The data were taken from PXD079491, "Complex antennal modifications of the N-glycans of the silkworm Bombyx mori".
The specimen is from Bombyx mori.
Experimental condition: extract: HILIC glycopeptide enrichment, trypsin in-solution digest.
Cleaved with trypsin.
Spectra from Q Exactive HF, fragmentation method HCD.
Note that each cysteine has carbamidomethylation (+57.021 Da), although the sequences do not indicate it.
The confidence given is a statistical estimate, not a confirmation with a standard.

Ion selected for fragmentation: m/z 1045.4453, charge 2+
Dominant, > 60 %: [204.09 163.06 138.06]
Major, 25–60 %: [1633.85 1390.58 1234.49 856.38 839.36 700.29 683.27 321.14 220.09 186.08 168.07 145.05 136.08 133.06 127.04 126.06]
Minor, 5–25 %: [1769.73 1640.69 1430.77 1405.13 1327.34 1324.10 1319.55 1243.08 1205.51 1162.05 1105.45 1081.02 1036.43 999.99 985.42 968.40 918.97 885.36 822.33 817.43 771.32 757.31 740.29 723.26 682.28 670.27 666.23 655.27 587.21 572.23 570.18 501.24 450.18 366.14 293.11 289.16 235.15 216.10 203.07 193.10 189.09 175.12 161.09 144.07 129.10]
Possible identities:
- QDNDNIGVEGYNTGYETSN | 0.99
Modifications: none | Error: +12.1 ppm | Share of listed intensity explained: 45% | Backbone bonds with an ion: 12 of 18 | Protein match: LCP18 (692371, O96052) | Protein's organism: Bombyx mori | Observed mass: 2088.876 Da
What each peak is:
133.06: y1
220.09: y2
321.14: y3
450.18: y4
670.27: y6
771.32: y7
885.36: y8
1105.45: y10
1234.49: y11
1390.58: y13
587.21: b5
700.29: b6
757.31: b7
856.38: b8
985.42: b9
1205.51: b11
1319.55: b12
1640.69: b15
1769.73: b16
203.07: y2-NH3
570.18: b5-NH3
682.28: b6-H2O
683.27: b6-NH3
740.29: b7-NH3
839.36: b8-NH3
968.40: b9-NH3
216.10: a2
1036.43: precursor-H2O 2+
161.09: int(TS-CO)
189.09: int(TS)
293.11: int(YE)
136.08: imm. Y